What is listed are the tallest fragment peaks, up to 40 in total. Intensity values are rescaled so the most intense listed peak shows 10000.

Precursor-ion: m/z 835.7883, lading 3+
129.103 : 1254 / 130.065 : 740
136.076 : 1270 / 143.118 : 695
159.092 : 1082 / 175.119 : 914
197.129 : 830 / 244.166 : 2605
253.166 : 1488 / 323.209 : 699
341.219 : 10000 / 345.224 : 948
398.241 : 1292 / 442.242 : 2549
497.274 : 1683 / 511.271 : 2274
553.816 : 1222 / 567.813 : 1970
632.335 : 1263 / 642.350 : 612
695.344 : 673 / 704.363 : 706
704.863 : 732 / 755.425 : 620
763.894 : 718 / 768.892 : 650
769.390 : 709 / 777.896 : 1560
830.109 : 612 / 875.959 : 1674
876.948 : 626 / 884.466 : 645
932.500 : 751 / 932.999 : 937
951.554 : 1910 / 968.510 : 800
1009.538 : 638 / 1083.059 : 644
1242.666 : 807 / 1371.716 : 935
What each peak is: {"244.17": "y2", "341.22": "y3", "642.35": "y6", "755.43": "y7", "951.55": "y9", "1242.67": "y12", "1371.72": "y13", "968.51": "y17^2", "442.24": "b3", "884.47": "b6", "511.27": "b7^2", "567.81": "b8^2", "632.34": "b9^2", "704.36": "b11^2", "777.90": "b12^2", "875.96": "b14^2", "932.50": "b15^2", "1083.06": "b18^2", "129.10": "y1-H2O", "323.21": "y3-H2O", "253.17": "b2-NH3", "768.89": "b12-H2O^2", "769.39": "b12-NH3^2", "1009.54": "b17-H2O^2", "830.11": "precursor-NH3^3", "197.13": "internal PV", "159.09": "immonium W", "704.86": "b11^2 M+1", "933.00": "b15^2 M+1"}
Best match: LRD[Carbamidomethyl]KQWHLEGSFPVLATEPPK 35%; LRDK[Carbamidomethyl]QWHLEGSFPVLATEPPK 20%; [Carbamidomethyl]-LRDKQWHLEGSFPVLATEPPK 15%; something else 30%

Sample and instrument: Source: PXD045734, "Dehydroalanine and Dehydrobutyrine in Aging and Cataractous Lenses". Sampled organism(s): Homo sapiens. Sample conditions: material: lens fiber cells; extract: urea-insoluble fraction; lens region: outer nucleus. The proteins had been digested by trypsin. Acquired on Q Exactive with HCD.